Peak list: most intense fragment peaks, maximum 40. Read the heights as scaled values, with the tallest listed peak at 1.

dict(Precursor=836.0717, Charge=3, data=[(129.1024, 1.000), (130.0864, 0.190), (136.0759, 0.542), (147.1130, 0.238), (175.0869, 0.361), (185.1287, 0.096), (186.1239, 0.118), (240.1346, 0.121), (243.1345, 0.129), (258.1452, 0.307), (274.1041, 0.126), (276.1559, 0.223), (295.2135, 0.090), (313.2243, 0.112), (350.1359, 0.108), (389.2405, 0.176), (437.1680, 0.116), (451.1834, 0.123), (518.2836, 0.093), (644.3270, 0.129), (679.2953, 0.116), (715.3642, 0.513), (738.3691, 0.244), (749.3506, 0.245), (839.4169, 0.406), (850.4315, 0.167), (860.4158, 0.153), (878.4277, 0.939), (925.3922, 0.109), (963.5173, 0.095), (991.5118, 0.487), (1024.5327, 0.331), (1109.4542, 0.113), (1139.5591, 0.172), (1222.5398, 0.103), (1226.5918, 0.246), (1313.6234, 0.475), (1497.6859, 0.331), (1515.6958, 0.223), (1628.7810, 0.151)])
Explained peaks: 129.1024 -> y1-18, 130.0864 -> y1-17, 136.0759 -> immonium Y, 147.1130 -> y1, 185.1287 -> internal AL, 186.1239 -> internal GK, 243.1345 -> internal LE, 258.1452 -> y2-18, 274.1041 -> internal SDA, 276.1559 -> y2, 295.2135 -> b3-18, 313.2243 -> b3, 350.1359 -> internal DAY, 389.2405 -> y3, 437.1680 -> internal SDAY, 451.1834 -> internal TGYE, 518.2836 -> y4, 644.3270 -> b6, 715.3642 -> b7, 738.3691 -> y6, 749.3506 -> y13-18^2+, 839.4169 -> y7, 850.4315 -> a8, 860.4158 -> b8-18, 878.4277 -> b8, 963.5173 -> a9, 991.5118 -> b9, 1024.5327 -> y9, 1139.5591 -> y10, 1226.5918 -> y11, 1313.6234 -> y12, 1497.6859 -> y13-18, 1515.6958 -> y13, 1628.7810 -> y14
Hits:
1. KALESDAYIW[Oxidation]SSDGKTGYEIEK: 0.99
Formula: C111H168N26O40
Calculated mass: 2505.1911 Da
Precursor mass error: +0.9 ppm
Matched intensity: 91%
Cleavages seen: 15 of 21
Measured neutral mass: 2505.193 Da

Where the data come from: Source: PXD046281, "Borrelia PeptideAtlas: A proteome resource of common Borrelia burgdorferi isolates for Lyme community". In terms of species, the sample is from Borreliella burgdorferi. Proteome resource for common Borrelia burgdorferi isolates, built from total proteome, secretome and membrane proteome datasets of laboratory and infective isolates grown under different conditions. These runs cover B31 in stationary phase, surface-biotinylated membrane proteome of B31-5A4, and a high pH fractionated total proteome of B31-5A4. Sample details: run type: fraction series; strain: B31-5A4; extract: total proteome, high pH reversed-phase fractionation; fraction: fraction 12.